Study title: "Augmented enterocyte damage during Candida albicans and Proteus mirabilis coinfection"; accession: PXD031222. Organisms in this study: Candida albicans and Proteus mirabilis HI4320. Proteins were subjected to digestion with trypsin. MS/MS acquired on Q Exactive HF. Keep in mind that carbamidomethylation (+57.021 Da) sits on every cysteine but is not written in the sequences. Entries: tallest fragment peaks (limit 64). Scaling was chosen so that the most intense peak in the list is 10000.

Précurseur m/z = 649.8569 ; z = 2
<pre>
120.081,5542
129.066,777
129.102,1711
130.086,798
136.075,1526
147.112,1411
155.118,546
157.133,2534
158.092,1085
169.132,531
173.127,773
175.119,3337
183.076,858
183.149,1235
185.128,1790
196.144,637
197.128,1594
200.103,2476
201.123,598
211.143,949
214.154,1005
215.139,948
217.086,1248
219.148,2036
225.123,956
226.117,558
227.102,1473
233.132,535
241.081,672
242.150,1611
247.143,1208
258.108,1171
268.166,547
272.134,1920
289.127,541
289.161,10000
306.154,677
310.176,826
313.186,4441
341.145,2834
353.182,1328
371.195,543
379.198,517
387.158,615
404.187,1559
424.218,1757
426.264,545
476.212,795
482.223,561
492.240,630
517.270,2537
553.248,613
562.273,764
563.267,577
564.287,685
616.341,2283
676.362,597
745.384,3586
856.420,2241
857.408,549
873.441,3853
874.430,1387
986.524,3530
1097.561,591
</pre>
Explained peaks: y1+ +R (175.119), y2+ +N (289.161), y3+ +D (404.187), y4+ +L (517.270), y5+ +V (616.341), y6+ +E (745.384), y7+ +Q (873.441), y8+ +L (986.524), b2+ +LA (185.128), b3+ +Q (313.186), y1-NH3+ (158.092), y2-NH3+ (272.134), y3-NH3+ (387.158), y7-NH3+ (856.420), y9-NH3+ (1097.561), a2+ (157.133), internal AQ (200.103), internal QL-CO (214.154), internal QL (242.150), internal QE (258.108)
Best hit: LAQLQEVLDNR (prob. 0.99)
PTMs: none | Theoretical neutral mass: 1297.6990 Da | Share of listed intensity explained: 53% | Bond coverage: 9 of 10 | Neutral mass: 1297.699 Da